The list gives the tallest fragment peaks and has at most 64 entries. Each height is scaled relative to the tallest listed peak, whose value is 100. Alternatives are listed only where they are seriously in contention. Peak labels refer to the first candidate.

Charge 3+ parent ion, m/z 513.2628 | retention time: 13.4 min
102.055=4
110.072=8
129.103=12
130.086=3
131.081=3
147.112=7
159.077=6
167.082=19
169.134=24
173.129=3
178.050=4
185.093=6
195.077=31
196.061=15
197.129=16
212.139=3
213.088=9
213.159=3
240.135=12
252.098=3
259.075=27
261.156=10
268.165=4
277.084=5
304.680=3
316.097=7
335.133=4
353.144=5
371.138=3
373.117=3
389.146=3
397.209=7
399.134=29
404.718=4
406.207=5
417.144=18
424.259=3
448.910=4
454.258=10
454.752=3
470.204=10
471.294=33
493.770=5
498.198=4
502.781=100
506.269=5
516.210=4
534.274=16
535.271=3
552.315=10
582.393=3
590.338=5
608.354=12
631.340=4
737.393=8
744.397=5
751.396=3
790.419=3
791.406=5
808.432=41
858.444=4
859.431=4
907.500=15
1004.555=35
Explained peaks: y1 = 147.112 | y2 = 261.156 | y2++ = 131.081 | y4 = 471.294 | y5 = 608.354 | y5++ = 304.680 | y6 = 737.393 | y7 = 808.432 | y7++ = 404.718 | y8 = 907.500 | y8++ = 454.258 | y9 = 1004.555 | y9++ = 502.781 | y10++ = 552.315 | b2 = 277.084 | y1-H2O = 129.103 | y1-NH3 = 130.086 | y7-H2O = 790.419 | y7-NH3 = 791.406 | y9-H2O++ = 493.770 | b2-CH4SO = 213.088 | b2-H2O = 259.075 | b3-H2O = 316.097 | b4-H2O = 417.144 | b5-H2O = 516.210 | a1 = 102.055 | int(GT) = 159.077 | int(VP-CO) = 169.134 | int(VP) = 197.129 | int(PVA) = 268.165 | int(PVAE) = 397.209 | imm. H = 110.072
Suggested sequence: EM[+15.9949]GTVPVAEHPLNK (0.99)
PTMs: oxidation on M2
Elemental formula: C66H108N18O22S
Calculated monoisotopic mass: 1536.7606 Da
Precursor error: +3.9 ppm
Matched intensity: 67%
Bonds covered: 10 of 13
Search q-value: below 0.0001
Protein match: Tetrahydromethanopterin S-methyltransferase subunit H (mtrH, Q6LWY7)
Position in protein: 304-317
Taxon: Methanococcus maripaludis
Observed mass: 1536.767 Da
Order taken from the database: E1-M2, G3-T4, P11-L12

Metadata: Species listed for the study: Nitratidesulfovibrio vulgaris str. Hildenborough and Methanococcus maripaludis S2. Protein digestion was performed with trypsin. These are HCD spectra acquired on Orbitrap Exploris 480.